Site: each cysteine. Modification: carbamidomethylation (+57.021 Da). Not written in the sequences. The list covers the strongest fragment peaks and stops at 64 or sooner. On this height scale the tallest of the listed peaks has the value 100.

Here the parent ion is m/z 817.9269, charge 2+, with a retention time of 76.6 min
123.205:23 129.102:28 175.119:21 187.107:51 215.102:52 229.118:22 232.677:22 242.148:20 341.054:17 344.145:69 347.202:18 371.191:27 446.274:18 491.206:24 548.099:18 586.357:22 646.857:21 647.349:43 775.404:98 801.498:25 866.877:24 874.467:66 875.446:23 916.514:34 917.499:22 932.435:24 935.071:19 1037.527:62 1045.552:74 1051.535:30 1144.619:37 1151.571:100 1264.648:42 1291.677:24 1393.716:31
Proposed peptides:
- AAVELNYVQSNVTAR [99%]
Calculated monoisotopic mass: 1633.8424 Da
Share of listed intensity explained: 45%
Bond coverage: 10 of 14
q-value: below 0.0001
Species: Bacillus atrophaeus
Measured neutral mass: 1633.839 Da
Order not fixed by the main ion series: A1-V3, S10-N11, T13-A14
Fragment annotation:
123.205 23 ?
129.102 28 ?
175.119 21 y1
187.107 51 ?
215.102 52 ?
229.118 22 VE internal
232.677 22 ?
242.148 20 b3
341.054 17 ?
344.145 69 ?
347.202 18 y3
371.191 27 b4
446.274 18 y4
491.206 24 ?
548.099 18 ?
586.357 22 ?
646.857 21 ?
647.349 43 y6
775.404 98 y7
801.498 25 ?
866.877 24 ?
874.467 66 y8
875.446 23 ?
916.514 34 ?
917.499 22 ?
932.435 24 ?
935.071 19 ?
1037.527 62 y9
1045.552 74 ?
1051.535 30 ?
1144.619 37 ?
1151.571 100 y10
1264.648 42 y11
1291.677 24 ?
1393.716 31 y12
Likely also present: DVEFVEDSKQGIIR [z=2] - 215.102 b2, 344.145 b3, 916.514 y8, 1045.552 y9, 1144.619 y10

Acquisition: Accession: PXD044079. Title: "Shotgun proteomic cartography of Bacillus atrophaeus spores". Sample source (organism): Bacillus atrophaeus ATCC 9372. Sample details: strain: ATCC 9372; material: spores; extract: SDS-PAGE single band, trypsin digest. For digestion, trypsin was used. These spectra were measured on Q Exactive HF.